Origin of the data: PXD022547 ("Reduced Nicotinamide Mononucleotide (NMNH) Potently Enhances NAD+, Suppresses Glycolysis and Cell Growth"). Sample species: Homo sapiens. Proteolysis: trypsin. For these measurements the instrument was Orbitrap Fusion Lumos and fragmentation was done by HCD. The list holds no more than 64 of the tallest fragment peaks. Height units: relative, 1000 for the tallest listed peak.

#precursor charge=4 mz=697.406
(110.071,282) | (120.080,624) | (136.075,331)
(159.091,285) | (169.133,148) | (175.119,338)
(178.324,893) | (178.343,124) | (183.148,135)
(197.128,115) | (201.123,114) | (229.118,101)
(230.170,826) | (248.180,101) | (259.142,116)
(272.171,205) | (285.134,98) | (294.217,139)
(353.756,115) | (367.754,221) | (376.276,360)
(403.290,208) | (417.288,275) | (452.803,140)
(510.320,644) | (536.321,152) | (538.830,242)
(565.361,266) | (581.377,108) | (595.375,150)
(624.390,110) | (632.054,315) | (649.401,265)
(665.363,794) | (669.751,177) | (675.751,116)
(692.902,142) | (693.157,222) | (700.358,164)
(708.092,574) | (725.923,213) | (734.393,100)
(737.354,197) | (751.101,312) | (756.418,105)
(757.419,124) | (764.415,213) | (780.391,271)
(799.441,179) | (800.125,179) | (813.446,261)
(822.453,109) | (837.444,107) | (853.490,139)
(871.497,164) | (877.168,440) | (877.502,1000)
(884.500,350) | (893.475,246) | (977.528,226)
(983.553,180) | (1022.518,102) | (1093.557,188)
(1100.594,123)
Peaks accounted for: y1 +R at 175.119, y4 +FLT at 536.321, y5 +E at 665.363, y6 +N(+0.98) at 780.391, y7 +L at 893.475, y8 +E at 1022.518, y9 +A at 1093.557, y10++ +K(+229.16) at 725.923, y11++ +F at 799.441, y13++ +GI at 884.500, y15++ +AD at 977.528, y17++ +FV at 1100.594, b1++ +(+229.16)-K(+229.16) at 294.217, b2++ +F at 367.754, b3++ +V at 417.288, b4++ +A at 452.803, b5++ +D at 510.320, b6++ +G at 538.830, b7++ +I at 595.375, b9+++ +FK(+229.16) at 565.361, b11+++ +AE at 632.054, b12+++ +L at 669.751, b13+++ +N(+0.98) at 708.092, b14+++ +E at 751.101, b15+++ +F at 800.125, b17+++ +LT at 871.497, y2-NH3 at 259.142, prec-H2O++++ at 692.902, prec-NH3++++ at 693.157, int. LN(+0.98)-CO at 201.123, int. LN(+0.98) at 229.118, Imm-F at 120.080, intact tag at 230.170
Best hit: (+229.16)-K(+229.16)FVADGIFK(+229.16)AELN(+0.98)EFLTR, 0.99
Molecular formula: C122[13C]12H211N26[15N]3O34 | Explained intensity: 56% | Backbone bonds with an ion: 16 of 17 | Organism: Homo sapiens | Observed mass: 2785.595 Da | Residues the ladder does not order: L16-T17